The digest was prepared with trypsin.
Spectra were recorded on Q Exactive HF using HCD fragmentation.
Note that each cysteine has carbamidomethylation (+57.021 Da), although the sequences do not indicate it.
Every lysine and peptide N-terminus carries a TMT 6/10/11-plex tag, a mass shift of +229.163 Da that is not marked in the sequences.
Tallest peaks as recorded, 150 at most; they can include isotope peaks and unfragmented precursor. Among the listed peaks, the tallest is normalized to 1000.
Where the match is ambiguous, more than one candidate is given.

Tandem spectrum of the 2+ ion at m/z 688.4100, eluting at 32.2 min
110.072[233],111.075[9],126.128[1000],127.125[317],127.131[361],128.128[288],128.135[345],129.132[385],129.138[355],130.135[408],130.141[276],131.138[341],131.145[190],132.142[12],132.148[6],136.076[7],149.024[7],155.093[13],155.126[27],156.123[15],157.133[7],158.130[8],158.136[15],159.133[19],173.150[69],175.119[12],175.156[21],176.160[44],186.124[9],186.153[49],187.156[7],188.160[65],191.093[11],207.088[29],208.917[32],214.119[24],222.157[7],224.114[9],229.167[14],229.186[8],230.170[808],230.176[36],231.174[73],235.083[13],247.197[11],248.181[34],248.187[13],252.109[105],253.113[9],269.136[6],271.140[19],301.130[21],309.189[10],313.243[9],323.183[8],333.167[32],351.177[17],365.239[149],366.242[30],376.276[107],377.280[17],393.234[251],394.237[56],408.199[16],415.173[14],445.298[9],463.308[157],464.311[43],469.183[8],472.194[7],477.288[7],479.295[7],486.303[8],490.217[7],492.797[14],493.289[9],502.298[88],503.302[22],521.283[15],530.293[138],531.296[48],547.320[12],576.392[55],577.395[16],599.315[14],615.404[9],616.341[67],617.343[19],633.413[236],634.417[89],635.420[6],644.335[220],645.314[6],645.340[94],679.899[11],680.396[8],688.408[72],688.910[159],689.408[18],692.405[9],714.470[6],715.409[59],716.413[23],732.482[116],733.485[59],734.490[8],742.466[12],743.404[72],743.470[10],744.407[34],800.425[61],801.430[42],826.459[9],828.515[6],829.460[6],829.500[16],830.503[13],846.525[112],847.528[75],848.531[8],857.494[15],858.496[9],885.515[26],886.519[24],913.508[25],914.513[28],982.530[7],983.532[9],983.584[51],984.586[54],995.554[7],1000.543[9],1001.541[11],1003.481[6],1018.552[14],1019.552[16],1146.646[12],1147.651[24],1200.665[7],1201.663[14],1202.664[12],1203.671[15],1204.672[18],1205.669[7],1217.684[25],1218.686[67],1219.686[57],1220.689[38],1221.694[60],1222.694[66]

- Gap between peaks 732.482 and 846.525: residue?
  The interval measures 114.043 and matches asparagine (N), residue mass 114.043.

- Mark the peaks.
  376.276,y1
463.308,y2
576.392,y3
633.413,y4
732.482,y5
846.525,y6
983.584,y7
393.234,b1
530.293,b2
644.335,b3
743.404,b4
800.425,b5
913.508,b6
1000.543,b7
445.298,y2-H2O
615.404,y4-H2O
714.470,y5-H2O
828.515,y6-H2O
829.500,y6-NH3
982.530,b7-H2O
365.239,a1
502.298,a2
616.341,a3
715.409,a4
885.515,a6
679.899,parent-NH3^2
688.408,parent^2
186.124,int. NV-CO
214.119,int. NV
224.114,int. HN-CO
252.109,int. HN
271.140,int. NVG
351.177,int. HNV
408.199,int. HNVG
110.072,H immonium
136.076,Y immonium
230.170,tag ion
126.128,reporter
127.125,reporter
127.131,reporter
128.128,reporter
128.135,reporter
129.132,reporter
129.138,reporter
130.135,reporter
130.141,reporter
131.138,reporter
131.145,reporter
111.075,H immonium M+1
132.142,reporter M+1
132.148,reporter M+1
231.174,tag ion M+1
253.113,int. HN M+1
366.242,a1 M+1
377.280,y1 M+1
394.237,b1 M+1
464.311,y2 M+1
503.302,a2 M+1
531.296,b2 M+1
577.395,y3 M+1
617.343,a3 M+1
634.417,y4 M+1
635.420,y4 M+2
645.340,b3 M+1
680.396,parent-NH3^2 M+1
716.413,a4 M+1
733.485,y5 M+1
734.490,y5 M+2
744.407,b4 M+1
801.430,b5 M+1
830.503,y6-NH3 M+1
847.528,y6 M+1
848.531,y6 M+2
886.519,a6 M+1
914.513,b6 M+1
983.532,b7-H2O M+1
984.586,y7 M+1
1001.541,b7 M+1

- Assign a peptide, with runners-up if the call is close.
  YHNVGLSK (firm, 99%)

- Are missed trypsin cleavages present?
  The peptide contains none.

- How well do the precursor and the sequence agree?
  By calculation the m/z is 688.4085, which means an error of +2.1 ppm.

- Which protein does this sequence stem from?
  Heterogeneous nuclear ribonucleoprotein D0 (HNRNPD, Q14103), residues 244 to 251.